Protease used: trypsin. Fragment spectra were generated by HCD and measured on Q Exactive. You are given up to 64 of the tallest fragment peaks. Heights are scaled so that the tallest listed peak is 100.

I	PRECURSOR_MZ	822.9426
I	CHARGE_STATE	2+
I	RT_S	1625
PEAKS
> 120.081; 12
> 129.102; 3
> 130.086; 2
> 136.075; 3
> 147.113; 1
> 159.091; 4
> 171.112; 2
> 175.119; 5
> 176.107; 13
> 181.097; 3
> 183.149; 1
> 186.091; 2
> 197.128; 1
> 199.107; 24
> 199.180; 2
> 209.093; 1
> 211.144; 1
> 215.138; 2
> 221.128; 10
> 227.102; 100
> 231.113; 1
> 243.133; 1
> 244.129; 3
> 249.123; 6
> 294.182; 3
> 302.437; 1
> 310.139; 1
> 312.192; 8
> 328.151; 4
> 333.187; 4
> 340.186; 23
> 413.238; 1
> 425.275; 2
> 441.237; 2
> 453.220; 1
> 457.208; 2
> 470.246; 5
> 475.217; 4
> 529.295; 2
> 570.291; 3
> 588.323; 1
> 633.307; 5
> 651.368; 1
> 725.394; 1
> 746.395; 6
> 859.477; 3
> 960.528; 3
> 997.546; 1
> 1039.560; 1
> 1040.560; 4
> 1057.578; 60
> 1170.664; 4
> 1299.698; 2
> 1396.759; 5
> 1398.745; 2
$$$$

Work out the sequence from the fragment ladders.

Precursor m/z 822.9426, charge 2+, neutral mass 1643.871 Da.

y fragments, read from the C-terminus, starting with one water and one proton (19.018):
y1 175.119: +156.101 = R
y3 333.187: +158.068 = tentatively A + S, or G + T, order unknown
y4 470.246: +137.059 = H
y5 633.307: +163.061 = Y
y6 746.395: +113.088 = L/I
y7 859.477: +113.082 = L/I
y8 960.528: +101.051 = T
y9 1057.578: +97.050 = P
y10 1170.664: +113.086 = L/I
y11 1299.698: +129.034 = E
y12 1396.759: +97.061 = P
From the last y ion to the intact peptide (MH+): 248.12 = tentatively F + T, order unknown

b fragments, read from the N-terminus, starting with one proton (1.007):
b2 249.123: +248.116 = tentatively F + T, order unknown
b4 475.217: +226.094 = tentatively E + P, order unknown

These steps get as far as [248.116 Da]PELPTLLYH[158.068 Da]R, leaving the gaps open. Any L could be I.

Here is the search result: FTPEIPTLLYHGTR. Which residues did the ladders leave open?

248.116 Da is FT, whose residues add up to 248.116.
158.068 Da is GT, whose residues add up to 158.069.
Its calculated mass is 1643.867 Da, and the precursor gives 1643.871.

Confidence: 99%
Assignments:
120.081  imm(F)
136.075  imm(Y)
171.112  internal-TP-CO
175.119  y1
181.097  internal-TP-H2O
183.149  internal-IP-CO
197.128  internal-TL-H2O
199.107  internal-TP
209.093  internal-PE-H2O
211.144  internal-IP
215.138  internal-TL
221.128  a2
227.102  internal-PE
231.113  b2-H2O
243.133  internal-EI
249.123  b2
294.182  internal-IPT-H2O
310.139  internal-TPE-H2O
312.192  internal-IPT
328.151  internal-TPE
333.187  y3
340.186  internal-PEI
425.275  internal-IPTL
441.237  internal-TPEI
453.220  y4-NH3
457.208  b4-H2O
470.246  y4
475.217  b4
529.295  y9 2+
570.291  b5-H2O
633.307  y5
651.368  internal-PEIPTL
725.394  internal-PTLLYH
746.395  y6
859.477  y7
960.528  y8
1039.560  y9-H2O
1040.560  y9-NH3
1057.578  y9
1170.664  y10
1299.698  y11
1396.759  y12